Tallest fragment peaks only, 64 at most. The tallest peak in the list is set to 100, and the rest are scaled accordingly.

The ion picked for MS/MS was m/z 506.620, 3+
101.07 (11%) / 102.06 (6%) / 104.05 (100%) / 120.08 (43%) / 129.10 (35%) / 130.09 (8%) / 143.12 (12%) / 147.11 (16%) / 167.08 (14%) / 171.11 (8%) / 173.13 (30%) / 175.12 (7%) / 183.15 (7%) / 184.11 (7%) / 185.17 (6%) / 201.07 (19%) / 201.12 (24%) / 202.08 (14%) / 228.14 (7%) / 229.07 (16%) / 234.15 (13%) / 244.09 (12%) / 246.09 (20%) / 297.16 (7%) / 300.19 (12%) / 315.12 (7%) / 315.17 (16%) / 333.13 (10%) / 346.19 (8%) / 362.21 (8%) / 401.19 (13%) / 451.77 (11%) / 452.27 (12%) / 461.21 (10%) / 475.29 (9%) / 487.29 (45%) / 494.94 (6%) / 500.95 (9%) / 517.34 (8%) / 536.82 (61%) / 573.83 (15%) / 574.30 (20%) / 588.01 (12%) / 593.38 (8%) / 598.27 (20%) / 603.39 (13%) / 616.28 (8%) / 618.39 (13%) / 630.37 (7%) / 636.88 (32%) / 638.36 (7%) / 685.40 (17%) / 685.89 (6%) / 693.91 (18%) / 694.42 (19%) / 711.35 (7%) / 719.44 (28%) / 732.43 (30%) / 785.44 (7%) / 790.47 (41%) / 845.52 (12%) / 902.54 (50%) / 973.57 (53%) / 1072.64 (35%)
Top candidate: MNSIVAGLEKIQSK
Posterior probability: 99%
Molecular formula: C65H116N18O21S; Share of listed intensity explained: 68%; Backbone bonds with an ion: 13 of 13; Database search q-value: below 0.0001; Precursor neutral mass: 1516.838 Da
Ions assigned:
imm Q: 101.07
imm E: 102.06
imm M: 104.05
y1-H2O: 129.10
y1-NH3: 130.09
int(VA-CO): 143.12
y1: 147.11
int(VA): 171.11
int(SI-CO): 173.13
int(SI): 201.12
int(NS): 202.08
int(VAG): 228.14
b2-NH3: 229.07
y2: 234.15
b2: 246.09
int(NSI-H2O): 297.16
int(SIV): 300.19
b3-H2O: 315.12
int(NSI): 315.17
b3: 333.13
y3: 362.21
y8++: 451.77
y8++ isotope: 452.27
y4: 475.29
y9++: 487.29
precursor-NH3+++: 500.95
y10++: 536.82
y5: 603.39
y12++: 636.88
y13++: 693.91
y13++ isotope: 694.42
y6: 732.43
y7: 845.52
y8: 902.54
y9: 973.57
y10: 1072.64

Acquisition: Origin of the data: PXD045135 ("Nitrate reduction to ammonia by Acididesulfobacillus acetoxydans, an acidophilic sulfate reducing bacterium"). Organism(s): Acididesulfobacillus acetoxydans. Experimental condition: strain: DSM 29876; material: cells; medium: anoxic basal medium with glycerol and yeast extract; time: mid-exponential phase; treatment: sulfate as electron acceptor (20 mM sulfate). The peptides come from proteins digested with trypsin. Instrument: Orbitrap Exploris 480; fragmentation: HCD.